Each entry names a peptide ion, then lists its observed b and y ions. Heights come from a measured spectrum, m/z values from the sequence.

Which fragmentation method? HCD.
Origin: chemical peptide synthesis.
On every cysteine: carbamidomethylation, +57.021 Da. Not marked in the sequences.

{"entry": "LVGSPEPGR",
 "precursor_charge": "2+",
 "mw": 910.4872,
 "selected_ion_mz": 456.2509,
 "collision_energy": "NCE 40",
 "ions": [[699.34, 1000, "y7"], [329.19, 717, "y3"], [555.29, 463, "y5"], [175.12, 247, "y1"], [213.16, 234, "b2"], [798.41, 132, "y8"], [278.15, 93, "y5^2"], [270.18, 77, "b3"], [642.32, 60, "y6"], [458.24, 53, "y4"], [321.66, 18, "y6^2"], [232.14, 12, "y2"], [357.21, 10, "b4"]]}

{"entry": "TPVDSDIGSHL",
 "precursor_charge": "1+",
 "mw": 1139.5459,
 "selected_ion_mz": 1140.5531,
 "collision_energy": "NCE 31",
 "ions": [[413.20, 1000, "b4"], [413.21, 1000, "y4"], [615.26, 850, "b6"], [526.30, 744, "y5"], [728.35, 697, "b7"], [728.36, 697, "y7"], [269.16, 562, "y2"], [843.38, 463, "y8"], [1009.46, 397, "b10"], [641.33, 333, "y6"], [942.45, 277, "y9"], [1039.51, 275, "y10"]]}

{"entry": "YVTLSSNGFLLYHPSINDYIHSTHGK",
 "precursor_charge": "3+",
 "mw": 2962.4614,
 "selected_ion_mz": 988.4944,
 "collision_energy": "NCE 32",
 "ions": [[263.14, 1000, "b2"], [1468.72, 807, "y13"], [364.19, 661, "b3"], [1244.11, 448, "y22^2"], [666.33, 442, "y6"], [341.19, 404, "y3"], [529.27, 338, "y5"], [942.48, 264, "y8"], [1605.78, 197, "y14"], [803.39, 190, "y14^2"], [442.24, 171, "y4"], [941.47, 171, "y16^2"], [734.86, 165, "y13^2"], [1100.05, 143, "y19^2"], [1171.55, 134, "y10"], [1300.65, 130, "y23^2"], [1200.59, 118, "y21^2"], [204.13, 105, "y2"], [1157.07, 100, "y20^2"], [998.01, 78, "y17^2"], [1371.67, 74, "y12"], [779.42, 70, "y7"], [147.11, 54, "y1"]]}

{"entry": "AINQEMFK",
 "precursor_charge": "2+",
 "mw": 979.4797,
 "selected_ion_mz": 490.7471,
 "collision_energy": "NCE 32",
 "ions": [[796.37, 1000, "y6"], [147.11, 708, "y1"], [185.13, 290, "b2"], [294.18, 281, "y2"], [425.22, 231, "y3"], [554.26, 199, "y4"], [682.32, 144, "y5"], [299.17, 43, "b3"], [909.45, 36, "y7"], [398.69, 21, "y6^2"], [455.23, 18, "y7^2"], [556.27, 15, "b5"]]}

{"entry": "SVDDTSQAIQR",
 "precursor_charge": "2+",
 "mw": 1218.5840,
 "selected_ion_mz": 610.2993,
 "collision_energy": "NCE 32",
 "ions": [[1033.49, 1000, "y9"], [702.39, 480, "y6"], [187.11, 421, "b2"], [803.44, 339, "y7"], [487.30, 294, "y4"], [918.46, 293, "y8"], [303.18, 234, "y2"], [615.36, 199, "y5"], [416.26, 173, "y3"], [175.12, 129, "y1"], [302.13, 96, "b3"], [518.21, 51, "b5"], [417.16, 43, "b4"], [402.22, 8, "y7^2"], [605.24, 6, "b6"], [733.30, 6, "b7"]]}

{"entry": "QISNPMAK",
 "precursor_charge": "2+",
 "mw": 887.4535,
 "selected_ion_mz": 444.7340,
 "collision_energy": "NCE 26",
 "ions": [[446.24, 1000, "y4"], [647.32, 986, "y6"], [147.11, 271, "y1"], [218.15, 255, "y2"], [560.29, 151, "y5"], [760.40, 71, "y7"], [242.15, 69, "b2"], [349.19, 64, "y3"], [742.36, 37, "b7"], [223.63, 18, "y4^2"], [324.16, 16, "y6^2"]]}

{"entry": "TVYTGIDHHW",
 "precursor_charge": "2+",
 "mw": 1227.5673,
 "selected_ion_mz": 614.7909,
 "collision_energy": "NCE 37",
 "ions": [[342.16, 1000, "y2"], [201.12, 762, "b2"], [1028.46, 392, "y8"], [764.35, 391, "y6"], [479.21, 390, "y3"], [865.40, 321, "y7"], [205.10, 275, "y1"], [594.24, 106, "y4"]]}

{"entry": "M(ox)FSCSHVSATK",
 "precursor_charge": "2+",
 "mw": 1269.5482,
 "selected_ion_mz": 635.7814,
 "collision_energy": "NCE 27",
 "ions": [[976.45, 1000, "y9"], [295.11, 460, "b2"], [889.42, 391, "y8"], [147.11, 378, "y1"], [406.23, 342, "y4"], [1124.45, 250, "b10"], [729.39, 233, "y7"], [1123.52, 215, "y10"], [865.33, 188, "b7"], [562.73, 157, "b10^2"], [488.73, 156, "y9^2"], [642.36, 137, "y6"], [248.16, 134, "y2"], [505.30, 133, "y5"], [319.20, 112, "y3"]]}